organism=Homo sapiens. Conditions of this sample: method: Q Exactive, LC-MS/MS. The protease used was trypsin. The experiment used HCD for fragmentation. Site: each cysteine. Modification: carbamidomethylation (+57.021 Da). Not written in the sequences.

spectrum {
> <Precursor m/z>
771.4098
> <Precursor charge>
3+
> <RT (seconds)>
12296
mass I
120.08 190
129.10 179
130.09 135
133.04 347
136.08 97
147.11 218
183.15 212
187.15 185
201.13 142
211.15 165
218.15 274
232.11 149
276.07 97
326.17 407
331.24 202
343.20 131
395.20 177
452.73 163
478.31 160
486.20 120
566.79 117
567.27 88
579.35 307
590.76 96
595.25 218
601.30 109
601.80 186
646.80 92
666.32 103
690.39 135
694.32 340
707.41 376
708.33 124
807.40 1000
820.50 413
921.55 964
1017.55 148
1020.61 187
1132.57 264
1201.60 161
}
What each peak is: y1 +K at 147.11, y2 +A at 218.15, y3 +L at 331.24, y4 +F at 478.31, y5 +T at 579.35, y6 +Q at 707.41, y7 +L at 820.50, y8 +T at 921.55, y9 +V at 1020.61, b6 at 595.25, b7 +V at 694.32, b8 +L at 807.40, b9++ +P at 452.73, b10 +L at 1017.55, b11 +D at 1132.57, b11++ at 566.79, b12++ +C at 646.80, y1-NH3 at 130.09, y2-NH3 at 201.13, b8-H2O++ at 395.20, a2 at 129.10, a7 at 666.32, int LP-CO at 183.15, int LP at 211.15, int DC at 276.07, int PLD at 326.17, int TLQ at 343.20, int PLDC at 486.20, imm F at 120.08, imm C(cam) at 133.04
Leading candidate: VGADN[+0.9840]HVLPLDCVTLQTFLAK (almost certain)
Chemical formula: C103H166N26O32S
Monoisotopic mass: 2311.1882 Da
Bonds covered: 15 of 20
Order taken from the database: V1-H6